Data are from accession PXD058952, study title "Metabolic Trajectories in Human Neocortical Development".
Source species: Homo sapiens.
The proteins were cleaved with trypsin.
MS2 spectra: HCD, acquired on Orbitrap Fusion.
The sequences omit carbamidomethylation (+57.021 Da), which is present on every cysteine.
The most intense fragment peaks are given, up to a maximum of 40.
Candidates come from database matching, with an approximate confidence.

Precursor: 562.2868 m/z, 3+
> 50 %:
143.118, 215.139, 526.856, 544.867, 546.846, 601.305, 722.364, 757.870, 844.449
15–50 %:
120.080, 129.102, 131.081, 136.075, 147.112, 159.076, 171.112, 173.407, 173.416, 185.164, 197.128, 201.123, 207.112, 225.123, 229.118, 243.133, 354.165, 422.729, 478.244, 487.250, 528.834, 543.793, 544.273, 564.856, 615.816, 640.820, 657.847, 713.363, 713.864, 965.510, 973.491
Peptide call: GIAYIEFKTEADAEK
Estimated probability: 90%
Calculated mass: 1683.8356 Da; Error: +1.8 ppm; Bond coverage: 3 of 14; Organism: Homo sapiens
Peaks accounted for:
120.08	imm(F)
129.10	y1-H2O+
136.08	imm(Y)
143.12	a2+
147.11	y1+
171.11	b2+
640.82	y11++
757.87	y13++